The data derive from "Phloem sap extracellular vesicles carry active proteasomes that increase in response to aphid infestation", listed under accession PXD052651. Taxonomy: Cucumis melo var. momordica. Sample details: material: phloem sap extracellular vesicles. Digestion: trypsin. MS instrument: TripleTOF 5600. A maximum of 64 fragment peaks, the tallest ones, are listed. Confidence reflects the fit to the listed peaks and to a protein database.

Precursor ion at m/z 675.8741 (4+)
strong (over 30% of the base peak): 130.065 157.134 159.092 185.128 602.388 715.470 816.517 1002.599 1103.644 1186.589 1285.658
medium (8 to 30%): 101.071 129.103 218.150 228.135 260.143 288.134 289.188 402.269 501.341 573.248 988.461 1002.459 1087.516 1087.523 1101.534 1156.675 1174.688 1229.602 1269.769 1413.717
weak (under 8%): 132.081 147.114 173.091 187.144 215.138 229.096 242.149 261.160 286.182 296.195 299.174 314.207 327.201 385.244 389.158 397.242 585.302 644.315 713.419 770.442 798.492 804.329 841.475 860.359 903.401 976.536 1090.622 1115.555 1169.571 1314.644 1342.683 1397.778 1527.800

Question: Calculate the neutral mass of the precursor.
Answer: 2699.467 Da, where the mass equals 4 times (m/z − 1.00728).

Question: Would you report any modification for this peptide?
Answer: Yes. Mods: carbamidomethylation on C5.

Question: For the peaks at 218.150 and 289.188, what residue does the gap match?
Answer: The two peaks differ by 71.038; this matches alanine (A), residue mass 71.037.

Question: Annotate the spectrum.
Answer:
816.517  y8
157.134  a2
715.470  y7
1186.589  b11
602.388  y6
159.092  imm. W
1103.644  y10
1002.599  y9
1285.658  b12
185.128  b2
1413.717  b13
1087.523  b10
402.269  y4
289.188  y3
1156.675  y11-H2O
988.461  b9
501.341  y5
1174.688  y11
228.135  IN internal
101.071  imm. Q
218.150  y2
288.134  TW internal
573.248  b5
1269.769  y12-H2O
129.103  y1-H2O
860.359  b8
299.174  b3
314.207  LTV internal
327.201  VVQ internal
147.114  y1
187.144  TL-CO internal
1169.571  b11-NH3
296.195  LTV-H2O internal
215.138  TL internal
242.149  QI internal
385.244  y4-NH3
798.492  y15-H2O(2+)
173.091  AT internal

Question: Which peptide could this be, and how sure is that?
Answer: AINNC[+57.0215]ATDKVVVQIATWTLTVIAAK [secure]

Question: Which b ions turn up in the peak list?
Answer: b2, b3, b5, b8, b9, b10, b11, b12 and b13.

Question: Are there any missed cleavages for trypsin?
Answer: The sequence shows 1: after K9.

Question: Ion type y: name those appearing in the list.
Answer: y1, y2, y3, y4, y5, y6, y7, y8, y9, y10 and y11.